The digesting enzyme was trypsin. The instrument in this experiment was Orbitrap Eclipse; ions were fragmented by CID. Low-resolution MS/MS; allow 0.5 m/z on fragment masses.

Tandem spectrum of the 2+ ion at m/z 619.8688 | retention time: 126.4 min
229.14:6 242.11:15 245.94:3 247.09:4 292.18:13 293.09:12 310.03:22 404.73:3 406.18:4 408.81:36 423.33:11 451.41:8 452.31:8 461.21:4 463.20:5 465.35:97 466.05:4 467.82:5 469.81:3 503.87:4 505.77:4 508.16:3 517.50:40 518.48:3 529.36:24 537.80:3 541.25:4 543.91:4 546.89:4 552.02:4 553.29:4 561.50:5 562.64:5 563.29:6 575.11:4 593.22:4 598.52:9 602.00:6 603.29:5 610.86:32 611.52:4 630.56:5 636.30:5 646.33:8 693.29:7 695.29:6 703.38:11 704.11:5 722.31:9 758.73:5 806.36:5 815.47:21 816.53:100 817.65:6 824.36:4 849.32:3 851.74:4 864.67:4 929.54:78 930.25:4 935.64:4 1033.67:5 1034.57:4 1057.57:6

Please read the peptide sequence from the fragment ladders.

The precursor ion (m/z 619.8688, charge 2+) has a neutral mass of 1237.723 Da.

Stepping through the y ions from the C-terminus, beginning from water plus a proton (19.018):
y2 310.03: +291.01 = a gap that could be C(+57.02) + M, or Q + Y
y3 423.33: +113.30 = L/I
y5 593.22: +169.89 = a gap that could be A + V, or G + L/I
y6 722.31: +129.09 = E
Taking the last y ion from MH+ leaves 516.42 = a gap that could be D + P, or L/I + V, after taking off the terminal +304.21

From the N-terminus, the b series, with one proton (1.007) as its origin:
b2 517.50: +516.49 = a gap that could be D + P, or L/I + V, after taking off the terminal +304.21
b3 646.33: +128.83 = E
b4 703.38: +57.05 = G
b5 816.53: +113.15 = L/I
b6 929.54: +113.01 = L/I
b7 1057.57: +128.03 = Q
MH+ - H2O - last b ion: 163.15 = Y

These steps get as far as [516.49]EGLLQY, leaving the gaps open. I and L are not distinguished.

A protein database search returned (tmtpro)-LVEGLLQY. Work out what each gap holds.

- (tmtpro)-LV: calculated 516.360, observed 516.49
The peptide's calculated mass is 1237.724 Da.

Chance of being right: 99%
Peak identities:
310.03  y2
423.33  y3
593.22  y5
722.31  y6
517.50  b2
646.33  b3
703.38  b4
816.53  b5
929.54  b6
1057.57  b7
292.18  y2-H2O
406.18  y3-NH3
610.86  precursor-H2O^2
518.48  b2 iso1
817.65  b5 iso1